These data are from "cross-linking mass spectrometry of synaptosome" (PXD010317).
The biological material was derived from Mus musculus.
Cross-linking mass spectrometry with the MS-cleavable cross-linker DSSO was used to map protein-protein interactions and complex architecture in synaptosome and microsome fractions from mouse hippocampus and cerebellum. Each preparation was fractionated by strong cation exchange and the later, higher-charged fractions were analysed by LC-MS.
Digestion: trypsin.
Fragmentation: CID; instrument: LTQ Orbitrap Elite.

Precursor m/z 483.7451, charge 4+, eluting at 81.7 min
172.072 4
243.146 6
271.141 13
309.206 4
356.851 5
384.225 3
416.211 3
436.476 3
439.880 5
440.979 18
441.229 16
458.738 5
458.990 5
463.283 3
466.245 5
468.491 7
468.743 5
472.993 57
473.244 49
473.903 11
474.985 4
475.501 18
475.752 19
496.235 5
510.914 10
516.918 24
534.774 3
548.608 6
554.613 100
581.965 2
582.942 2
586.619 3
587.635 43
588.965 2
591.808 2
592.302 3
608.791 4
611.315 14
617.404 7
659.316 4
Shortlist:
* [Carbamyl]-GAVIEHVDHSGMRPLDR	0.75
* something else	0.25
Assignments:
| m/z | ion |
|---|---|
| 172.072 | b2 |
| 243.146 | a3 |
| 271.141 | b3 |
| 356.851 | y9+++ |
| 384.225 | b4 |
| 416.211 | y14++++ |
| 440.979 | y15++++ |
| 441.229 | y15++++ M+1 |
| 458.738 | y16++++ |
| 458.990 | y16++++ M+1 |
| 466.245 | y8++ |
| 473.903 | y12+++ |
| 516.918 | y13+++ |
| 534.774 | y9++ |
| 554.613 | y14+++ |
| 586.619 | b16+++ |
| 587.635 | y15+++ |
| 611.315 | y16+++ |